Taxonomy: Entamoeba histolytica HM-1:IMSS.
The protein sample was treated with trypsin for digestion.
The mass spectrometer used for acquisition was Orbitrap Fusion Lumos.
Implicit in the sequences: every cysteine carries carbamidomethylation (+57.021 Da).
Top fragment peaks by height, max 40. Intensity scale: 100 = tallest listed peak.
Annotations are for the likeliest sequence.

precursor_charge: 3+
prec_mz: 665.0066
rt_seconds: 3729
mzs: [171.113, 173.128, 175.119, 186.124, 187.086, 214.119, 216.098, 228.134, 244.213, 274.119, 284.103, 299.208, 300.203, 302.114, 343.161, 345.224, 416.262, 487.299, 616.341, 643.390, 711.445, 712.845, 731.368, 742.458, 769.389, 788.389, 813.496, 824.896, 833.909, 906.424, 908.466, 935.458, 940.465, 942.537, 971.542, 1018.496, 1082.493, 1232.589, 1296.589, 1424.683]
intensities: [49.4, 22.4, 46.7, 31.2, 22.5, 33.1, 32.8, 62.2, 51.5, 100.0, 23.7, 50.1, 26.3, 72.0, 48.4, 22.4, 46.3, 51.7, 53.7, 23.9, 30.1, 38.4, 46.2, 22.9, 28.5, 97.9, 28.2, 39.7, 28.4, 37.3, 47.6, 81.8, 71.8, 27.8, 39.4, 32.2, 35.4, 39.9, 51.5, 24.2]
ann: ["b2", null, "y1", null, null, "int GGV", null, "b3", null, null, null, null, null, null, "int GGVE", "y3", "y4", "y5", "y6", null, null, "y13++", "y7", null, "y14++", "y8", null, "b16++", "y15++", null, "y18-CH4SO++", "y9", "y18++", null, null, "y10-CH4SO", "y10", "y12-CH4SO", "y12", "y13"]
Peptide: IGGVEIKDVM[+15.9949]FGDEAAAVR
P(correct): 99%
Mods: oxidation on M10; Precursor error: -0.3 ppm; Cleavages seen: 16 of 18; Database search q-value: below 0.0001; Protein's organism: Entamoeba histolytica